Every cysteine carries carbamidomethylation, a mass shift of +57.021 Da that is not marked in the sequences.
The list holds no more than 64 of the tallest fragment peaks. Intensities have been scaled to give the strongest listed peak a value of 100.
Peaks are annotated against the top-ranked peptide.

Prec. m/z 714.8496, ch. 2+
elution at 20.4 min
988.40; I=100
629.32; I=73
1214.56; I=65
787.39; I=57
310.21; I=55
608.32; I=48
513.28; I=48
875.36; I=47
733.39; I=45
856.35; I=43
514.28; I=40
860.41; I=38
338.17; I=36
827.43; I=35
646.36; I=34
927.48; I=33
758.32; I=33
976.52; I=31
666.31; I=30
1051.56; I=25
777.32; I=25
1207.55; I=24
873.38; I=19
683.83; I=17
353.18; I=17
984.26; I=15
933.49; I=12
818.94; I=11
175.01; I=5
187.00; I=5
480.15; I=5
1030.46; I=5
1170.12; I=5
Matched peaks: 988.40 [y10]; 1214.56 [y12]; 310.21 [b3-H2O]; 856.35 [y9-NH3]; 514.28 [y6]; 873.38 [y9]
Putative peptide: ITLIDDEDGPGGAR [0.90]
Mods: none
Molecular formula: C59H97N17O24
Calculated mass: 1427.6892 Da
Intensity explained: 30%
Stretches of unproven order: I1-T2, D6-D8, G9-R14

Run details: organism=Nicotiana benthamiana. The protease here was trypsin.